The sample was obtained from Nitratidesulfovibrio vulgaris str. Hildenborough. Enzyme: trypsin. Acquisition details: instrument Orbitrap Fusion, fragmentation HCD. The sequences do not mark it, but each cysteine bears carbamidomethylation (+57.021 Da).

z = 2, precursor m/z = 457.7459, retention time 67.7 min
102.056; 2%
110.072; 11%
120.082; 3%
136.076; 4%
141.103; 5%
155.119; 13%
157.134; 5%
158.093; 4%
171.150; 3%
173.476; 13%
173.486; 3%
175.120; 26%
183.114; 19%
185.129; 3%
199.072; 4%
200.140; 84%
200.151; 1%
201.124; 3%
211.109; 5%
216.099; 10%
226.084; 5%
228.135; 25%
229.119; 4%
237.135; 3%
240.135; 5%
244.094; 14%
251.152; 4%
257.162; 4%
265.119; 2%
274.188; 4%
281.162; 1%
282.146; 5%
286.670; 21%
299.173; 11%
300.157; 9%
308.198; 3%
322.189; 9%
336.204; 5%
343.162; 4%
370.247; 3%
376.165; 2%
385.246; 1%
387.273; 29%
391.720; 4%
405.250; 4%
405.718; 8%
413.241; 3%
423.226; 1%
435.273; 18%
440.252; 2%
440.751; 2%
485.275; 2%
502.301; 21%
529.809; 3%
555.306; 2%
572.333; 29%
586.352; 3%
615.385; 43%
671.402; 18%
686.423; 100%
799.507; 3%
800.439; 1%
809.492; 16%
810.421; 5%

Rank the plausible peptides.
NEVHIFR
Certainty: very strong, 99%

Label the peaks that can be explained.
175.120 y1 | 322.189 y2 | 435.273 y3 | 572.333 y4 | 286.670 y4++ | 671.402 y5 | 336.204 y5++ | 800.439 y6 | 244.094 b2 | 343.162 b3 | 158.093 y1-NH3 | 555.306 y4-NH3 | 391.720 y6-H2O++ | 226.084 b2-H2O | 216.099 a2 | 102.056 imm. E | 110.072 imm. H | 120.082 imm. F

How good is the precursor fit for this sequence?
Calc. m/z 457.7458, error +0.3 ppm.

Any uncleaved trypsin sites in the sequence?
No, none.